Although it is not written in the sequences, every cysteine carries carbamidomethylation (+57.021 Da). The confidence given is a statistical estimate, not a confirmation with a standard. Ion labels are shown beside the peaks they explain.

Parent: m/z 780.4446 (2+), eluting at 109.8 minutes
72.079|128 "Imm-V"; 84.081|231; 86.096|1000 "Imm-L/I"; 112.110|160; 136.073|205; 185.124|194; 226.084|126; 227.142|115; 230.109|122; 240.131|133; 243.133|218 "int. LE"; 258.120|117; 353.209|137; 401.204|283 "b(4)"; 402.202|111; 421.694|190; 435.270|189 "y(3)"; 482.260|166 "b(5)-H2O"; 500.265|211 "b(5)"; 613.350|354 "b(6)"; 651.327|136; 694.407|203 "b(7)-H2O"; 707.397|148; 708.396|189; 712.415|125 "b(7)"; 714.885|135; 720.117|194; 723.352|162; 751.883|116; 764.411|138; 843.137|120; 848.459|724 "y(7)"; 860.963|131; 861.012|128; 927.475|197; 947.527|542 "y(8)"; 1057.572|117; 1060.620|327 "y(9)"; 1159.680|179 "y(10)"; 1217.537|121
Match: ASLEVLVGDLQFLR, probability 90%
PTMs: none | Monoisotopic mass: 1558.8719 Da | Precursor error: +1.8 ppm | Bond coverage: 5 of 13 | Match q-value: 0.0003 | Residues the ladder does not order: A1-E4, G8-Q11, F12-R14

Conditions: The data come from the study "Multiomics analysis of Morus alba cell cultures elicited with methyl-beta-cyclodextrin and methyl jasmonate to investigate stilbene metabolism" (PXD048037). Source organism: Morus alba. The digesting enzyme was trypsin. Peptides were fragmented with CID and the spectra were recorded on 6550 iFunnel Q-TOF LC/MS.